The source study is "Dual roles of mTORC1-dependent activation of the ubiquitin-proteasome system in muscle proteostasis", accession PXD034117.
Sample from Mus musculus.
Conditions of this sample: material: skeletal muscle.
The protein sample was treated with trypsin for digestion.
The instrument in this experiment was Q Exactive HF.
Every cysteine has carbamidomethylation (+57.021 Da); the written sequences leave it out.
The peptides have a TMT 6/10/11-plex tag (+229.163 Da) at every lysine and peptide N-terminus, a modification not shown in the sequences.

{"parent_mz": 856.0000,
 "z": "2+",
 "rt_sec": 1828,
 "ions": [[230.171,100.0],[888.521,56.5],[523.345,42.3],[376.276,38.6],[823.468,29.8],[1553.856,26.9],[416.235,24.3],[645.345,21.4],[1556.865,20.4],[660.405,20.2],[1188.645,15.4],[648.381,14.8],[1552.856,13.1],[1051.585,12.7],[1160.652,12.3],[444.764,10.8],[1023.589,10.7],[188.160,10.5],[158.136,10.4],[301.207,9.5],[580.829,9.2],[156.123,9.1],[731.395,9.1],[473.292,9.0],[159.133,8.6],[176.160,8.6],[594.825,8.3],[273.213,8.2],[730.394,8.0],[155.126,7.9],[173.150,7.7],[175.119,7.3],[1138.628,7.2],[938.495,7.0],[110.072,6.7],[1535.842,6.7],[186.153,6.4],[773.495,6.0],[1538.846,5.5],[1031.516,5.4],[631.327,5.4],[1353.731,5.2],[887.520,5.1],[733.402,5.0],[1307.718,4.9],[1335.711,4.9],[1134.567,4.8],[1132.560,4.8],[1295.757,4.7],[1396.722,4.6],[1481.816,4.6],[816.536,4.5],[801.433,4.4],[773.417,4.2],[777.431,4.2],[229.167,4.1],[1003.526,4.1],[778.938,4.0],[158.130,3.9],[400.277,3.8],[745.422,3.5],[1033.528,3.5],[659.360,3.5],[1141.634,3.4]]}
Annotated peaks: 376.28 = y1 +K, 523.35 = y2 +F, 660.41 = y3 +H, 823.47 = y4 +Y, 938.50 = y5 +D, 1295.76 = y6 +K, 648.38 = y6(2+), 301.21 = b1 +A, 416.24 = b2 +D, 773.50 = b3 +K, 888.52 = b4 +D, 444.76 = b4(2+), 1051.59 = b5 +Y, 1188.65 = b6 +H, 594.83 = b6(2+), 1335.71 = b7 +F, 659.36 = b7-18(2+), 273.21 = a1, 1023.59 = a5, 1160.65 = a6, 1307.72 = a7, 473.29 = int DK, 773.42 = int KDYH, 110.07 = immonium H, 230.17 = tag ion
Rank 1: ADKDYHFK
Chance of being right: 0.99
Chemical formula: C71[13C]12H126N15[15N]3O20 | Error: +8.5 ppm | Matched intensity: 61% | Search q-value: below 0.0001 | Residues the ladder does not order: none